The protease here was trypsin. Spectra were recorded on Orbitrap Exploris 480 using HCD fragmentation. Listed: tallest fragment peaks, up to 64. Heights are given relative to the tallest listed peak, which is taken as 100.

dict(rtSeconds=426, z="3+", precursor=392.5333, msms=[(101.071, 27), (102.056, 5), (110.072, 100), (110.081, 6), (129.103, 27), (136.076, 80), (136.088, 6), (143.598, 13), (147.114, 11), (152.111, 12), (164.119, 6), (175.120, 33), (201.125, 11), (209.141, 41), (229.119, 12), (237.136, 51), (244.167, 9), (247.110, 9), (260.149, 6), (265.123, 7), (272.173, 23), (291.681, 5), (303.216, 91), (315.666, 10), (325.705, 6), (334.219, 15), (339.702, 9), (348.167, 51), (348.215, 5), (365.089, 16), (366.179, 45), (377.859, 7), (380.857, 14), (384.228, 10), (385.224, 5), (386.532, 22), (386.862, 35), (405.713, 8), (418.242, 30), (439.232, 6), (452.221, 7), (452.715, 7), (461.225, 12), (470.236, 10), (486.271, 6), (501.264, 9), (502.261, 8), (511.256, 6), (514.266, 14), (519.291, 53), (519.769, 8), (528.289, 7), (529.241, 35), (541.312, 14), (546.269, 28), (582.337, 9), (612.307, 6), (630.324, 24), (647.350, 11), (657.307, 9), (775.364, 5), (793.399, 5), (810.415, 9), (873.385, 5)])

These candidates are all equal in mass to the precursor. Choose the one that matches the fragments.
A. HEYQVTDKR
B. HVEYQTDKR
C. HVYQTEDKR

Candidate B. Matched b and y ions stand at 9 for A, 17 for B and 8 for C.

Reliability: secure, 99%
Explained peaks: 175.120 is y1 | 303.216 is y2 | 152.111 is y2 2+ | 418.242 is y3 | 519.291 is y4 | 260.149 is y4 2+ | 647.350 is y5 | 810.415 is y6 | 405.713 is y6 2+ | 470.236 is y7 2+ | 519.769 is y8 2+ | 237.136 is b2 | 366.179 is b3 | 529.241 is b4 | 265.123 is b4 2+ | 657.307 is b5 | 873.385 is b7 | 143.598 is y2-NH3 2+ | 502.261 is y4-NH3 | 630.324 is y5-NH3 | 315.666 is y5-NH3 2+ | 461.225 is y7-H2O 2+ | 511.256 is y8-NH3 2+ | 348.167 is b3-H2O | 209.141 is a2 | 386.532 is parent-H2O 3+ | 386.862 is parent-NH3 3+ | 201.125 is VE-CO internal | 229.119 is VE internal | 101.071 is imm. Q | 102.056 is imm. E | 110.072 is imm. H | 136.076 is imm. Y